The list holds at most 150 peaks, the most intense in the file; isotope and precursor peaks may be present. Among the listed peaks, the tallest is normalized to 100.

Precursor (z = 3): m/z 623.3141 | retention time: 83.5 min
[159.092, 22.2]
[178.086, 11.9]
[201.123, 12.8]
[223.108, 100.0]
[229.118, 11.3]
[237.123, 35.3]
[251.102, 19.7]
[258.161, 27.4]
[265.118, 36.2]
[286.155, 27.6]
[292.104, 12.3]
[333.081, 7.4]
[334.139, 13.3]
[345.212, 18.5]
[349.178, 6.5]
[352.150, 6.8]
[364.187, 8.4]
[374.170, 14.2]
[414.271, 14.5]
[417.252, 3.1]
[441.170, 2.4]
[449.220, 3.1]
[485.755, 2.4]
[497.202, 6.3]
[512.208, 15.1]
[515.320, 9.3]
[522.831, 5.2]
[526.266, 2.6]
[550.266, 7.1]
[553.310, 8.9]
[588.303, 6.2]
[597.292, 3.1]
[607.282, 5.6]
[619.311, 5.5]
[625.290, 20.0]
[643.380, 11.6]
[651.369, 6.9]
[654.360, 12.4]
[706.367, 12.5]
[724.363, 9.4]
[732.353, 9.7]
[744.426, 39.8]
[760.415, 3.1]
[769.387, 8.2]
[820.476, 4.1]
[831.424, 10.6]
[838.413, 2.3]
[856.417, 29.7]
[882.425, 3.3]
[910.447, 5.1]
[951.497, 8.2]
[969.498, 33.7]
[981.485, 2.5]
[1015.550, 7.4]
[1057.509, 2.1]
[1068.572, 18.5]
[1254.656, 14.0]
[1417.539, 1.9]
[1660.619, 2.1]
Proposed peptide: SYTYVWVLSDTHAPTK
Match confidence: high
Formula: C87H126N20O26; Theoretical neutral mass: 1866.9152 Da; Bonds covered: 10 of 15; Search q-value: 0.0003; Species: Salmo salar; Order not shown by the fragments: S1-Y2, Y4-V5, H12-A13, P14-K16
Fragment assignments:
345.212	y3
553.310	y5
654.360	y6
769.387	y7
856.417	y8
969.498	y9
1068.572	y10
1254.656	y11
251.102	b2
352.150	b3
838.413	y8-H2O
951.497	y9-H2O
619.311	y11-NH3^2
882.425	y15-NH3^2
334.139	b3-H2O
497.202	b4-H2O
223.108	a2
201.123	int(LS)
237.123	int(YT-CO)
258.161	int(VW-CO)
265.118	int(YT)
286.155	int(VW)
364.187	int(TYV)
441.170	int(SDTH)
449.220	int(YVW)
550.266	int(TYVW)
159.092	imm. W

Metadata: Species of origin: Salmo salar. Experimental condition: material: blood plasma. Digestion: trypsin. Instrument for these spectra: Q Exactive.